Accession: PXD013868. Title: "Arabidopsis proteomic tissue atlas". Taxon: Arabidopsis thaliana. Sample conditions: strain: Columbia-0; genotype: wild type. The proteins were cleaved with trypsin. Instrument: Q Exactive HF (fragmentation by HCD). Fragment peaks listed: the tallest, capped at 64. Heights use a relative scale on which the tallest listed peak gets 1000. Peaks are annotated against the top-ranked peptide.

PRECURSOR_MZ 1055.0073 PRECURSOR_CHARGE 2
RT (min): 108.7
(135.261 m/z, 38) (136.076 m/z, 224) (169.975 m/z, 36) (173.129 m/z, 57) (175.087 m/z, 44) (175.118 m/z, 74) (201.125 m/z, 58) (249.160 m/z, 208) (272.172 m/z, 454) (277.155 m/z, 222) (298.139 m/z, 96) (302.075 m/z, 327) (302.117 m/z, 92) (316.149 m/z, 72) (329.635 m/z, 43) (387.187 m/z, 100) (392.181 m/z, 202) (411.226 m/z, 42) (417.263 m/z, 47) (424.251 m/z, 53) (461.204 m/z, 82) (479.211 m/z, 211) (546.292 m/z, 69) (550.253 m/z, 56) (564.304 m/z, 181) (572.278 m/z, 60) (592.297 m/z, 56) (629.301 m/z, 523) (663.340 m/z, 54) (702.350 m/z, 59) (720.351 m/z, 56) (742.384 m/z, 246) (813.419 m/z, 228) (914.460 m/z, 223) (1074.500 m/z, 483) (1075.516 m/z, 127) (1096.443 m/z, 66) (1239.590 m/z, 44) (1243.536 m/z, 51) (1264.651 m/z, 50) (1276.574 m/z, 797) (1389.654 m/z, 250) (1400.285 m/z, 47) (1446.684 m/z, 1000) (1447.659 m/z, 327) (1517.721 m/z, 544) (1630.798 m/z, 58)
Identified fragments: y1 (175.118), y2 (272.172), y5 (572.278), y6 (629.301), y7 (742.384), y8 (813.419), y9 (914.460), y10 (1074.500), y11 (1276.574), y12 (1389.654), y13 (1446.684), y14 (1517.721), y15 (1630.798), b2 (277.155), b3 (392.181), b4 (479.211), b5 (592.297), b6 (663.340), b7 (720.351), b4-H2O (461.204), b7-H2O (702.350), a2 (249.160), a5 (564.304), int(SL-CO) (173.129), int(SL) (201.125), int(LDS-H2O) (298.139), int(LDS) (316.149), int(DSLA) (387.187), imm(Y) (136.076)
Call: YLDSLAGLW[Oxidation]C[Carbamidomethyl]TALGGNEPR (prob. 90%)
Modifications: oxidation on W9 and carbamidomethylation on C10 | Formula: C92H141N25O30S | Monoisotopic mass: 2107.9997 Da | Order taken from the database: Y1-L2, G15-E17